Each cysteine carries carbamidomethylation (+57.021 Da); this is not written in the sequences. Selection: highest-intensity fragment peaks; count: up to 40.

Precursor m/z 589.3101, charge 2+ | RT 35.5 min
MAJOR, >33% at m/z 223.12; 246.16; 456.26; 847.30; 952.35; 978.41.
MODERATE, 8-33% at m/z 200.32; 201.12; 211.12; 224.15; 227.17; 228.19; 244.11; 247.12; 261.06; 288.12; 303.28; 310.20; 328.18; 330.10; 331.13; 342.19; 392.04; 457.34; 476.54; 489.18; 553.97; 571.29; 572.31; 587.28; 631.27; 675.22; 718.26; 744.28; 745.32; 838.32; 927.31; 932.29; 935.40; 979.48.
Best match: AKMEMMPLVK (99%)
Chemical formula: C51H92N12O13S3
Error: -1.1 ppm
Matched intensity: 43%
Bonds covered: 7 of 9
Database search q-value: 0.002
Source protein: L-glutamine--4-(methylsulfanyl)-2-oxobutanoate aminotransferase (mtnE, O31665)
Species: Bacillus subtilis
Observed mass: 1176.606 Da
Residues the ladder does not order: P7-L8, V9-K10
Peaks accounted for: 456.26 = y4 | 978.41 = y8 | 847.30 = y7 | 246.16 = y2 | 587.28 = y5 | 979.48 = y8 13C | 718.26 = y6 | 553.97 = y9^2 | 228.19 = y2-H2O | 331.13 = b3 | 457.34 = y4 13C | 932.29 = b8 | 342.19 = y3-NH3

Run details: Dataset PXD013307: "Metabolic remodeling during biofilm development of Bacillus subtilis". Species of origin: Bacillus subtilis subsp. subtilis NCIB 3610 = ATCC 6051 = DSM 10. The sample: strain: NCIB 3610; material: pellicle biofilm cells; time: 28 h. Proteins were digested with trypsin. Peptide fragmentation: HCD. Fragment masses are of low resolution, good to about 0.5 m/z.